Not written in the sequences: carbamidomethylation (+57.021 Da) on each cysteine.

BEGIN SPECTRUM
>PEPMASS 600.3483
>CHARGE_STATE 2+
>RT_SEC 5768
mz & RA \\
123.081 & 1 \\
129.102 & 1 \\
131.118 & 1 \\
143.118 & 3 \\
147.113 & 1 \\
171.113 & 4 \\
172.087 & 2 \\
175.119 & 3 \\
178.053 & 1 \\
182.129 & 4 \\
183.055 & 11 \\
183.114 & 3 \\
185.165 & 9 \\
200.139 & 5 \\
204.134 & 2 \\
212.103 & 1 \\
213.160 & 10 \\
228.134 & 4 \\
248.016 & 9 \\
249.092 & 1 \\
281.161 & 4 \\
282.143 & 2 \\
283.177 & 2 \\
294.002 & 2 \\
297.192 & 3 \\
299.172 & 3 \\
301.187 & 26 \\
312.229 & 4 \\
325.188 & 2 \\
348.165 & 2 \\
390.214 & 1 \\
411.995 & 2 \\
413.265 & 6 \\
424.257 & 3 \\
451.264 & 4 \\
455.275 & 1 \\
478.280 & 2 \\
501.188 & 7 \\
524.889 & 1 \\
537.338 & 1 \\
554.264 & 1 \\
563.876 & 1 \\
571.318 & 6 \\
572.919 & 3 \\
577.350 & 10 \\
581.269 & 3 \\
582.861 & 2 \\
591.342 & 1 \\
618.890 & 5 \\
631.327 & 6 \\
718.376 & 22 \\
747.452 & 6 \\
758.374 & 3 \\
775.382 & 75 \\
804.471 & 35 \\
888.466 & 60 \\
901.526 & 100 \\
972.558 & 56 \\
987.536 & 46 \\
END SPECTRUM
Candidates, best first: {"LVVLGSGWAAAR": 0.99}
PTMs: none
Chemical formula: C55H90N16O14
Calculated mass: 1198.6822 Da
Mass error: -0.2 ppm
Intensity explained: 36%
Bond coverage: 5 of 11
From protein: NADH:ubiquinone reductase (non-electrogenic) (CHLRE_16g691552v5, A0A2K3CWA6)
Observed mass: 1198.682 Da
Residues whose order the peaks leave open: L1-V2, G5-S6, G7-A11
Fragment matches:
175.119	y1
185.165	a2
213.160	b2
312.229	b3
591.342	p-H2O++
631.327	y6
775.382	y8
888.466	y9
987.536	y10

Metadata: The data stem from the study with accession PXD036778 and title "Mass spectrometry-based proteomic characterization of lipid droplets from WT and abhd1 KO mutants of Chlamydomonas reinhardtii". This sample is of Chlamydomonas reinhardtii origin. The sample: material: isolated lipid droplets; treatment: nitrogen starvation; genotype: abhd1-2 knockout. The protease used was trypsin. What were the spectra measured on? Q Exactive HF.